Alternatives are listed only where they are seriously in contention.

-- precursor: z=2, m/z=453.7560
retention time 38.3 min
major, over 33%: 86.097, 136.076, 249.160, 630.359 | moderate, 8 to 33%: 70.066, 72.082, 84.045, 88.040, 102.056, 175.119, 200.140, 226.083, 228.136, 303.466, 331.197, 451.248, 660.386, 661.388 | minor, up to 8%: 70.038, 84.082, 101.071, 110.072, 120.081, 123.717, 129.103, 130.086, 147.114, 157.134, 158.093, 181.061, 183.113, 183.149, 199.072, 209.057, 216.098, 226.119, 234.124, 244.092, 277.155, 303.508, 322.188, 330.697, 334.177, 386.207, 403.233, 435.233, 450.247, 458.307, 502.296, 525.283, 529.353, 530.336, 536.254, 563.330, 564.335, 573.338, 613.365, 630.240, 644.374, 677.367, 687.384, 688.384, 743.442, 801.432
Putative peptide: YIGAVLDR - 99%
Modified residues: none
Monoisotopic mass: 905.4971 Da
Share of listed intensity explained: 57%
Backbone bonds with an ion: 6 of 7
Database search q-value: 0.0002
Protein: Glutamate synthase [NADH] (Glts, M9NFH8)
Protein positions: 425-432
Precursor neutral mass: 905.497 Da
Order taken from the database: L6-D7
Assignments:
72.08  immonium V
86.10  immonium L/I
88.04  immonium D
136.08  immonium Y
158.09  y1-NH3
175.12  y1
228.14  GAV internal
249.16  a2
277.16  b2
334.18  b3
386.21  y3-NH3
403.23  y3
502.30  y4
573.34  y5
630.36  y6
743.44  y7

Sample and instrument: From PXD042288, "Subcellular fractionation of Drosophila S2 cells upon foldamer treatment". The sample under study is from Drosophila melanogaster. Experimental condition: material: cultured cells; medium: Schneider's Drosophila medium; time: 48 h. The enzyme used for digestion was trypsin. Instrument and fragmentation method: Q Exactive HF, HCD.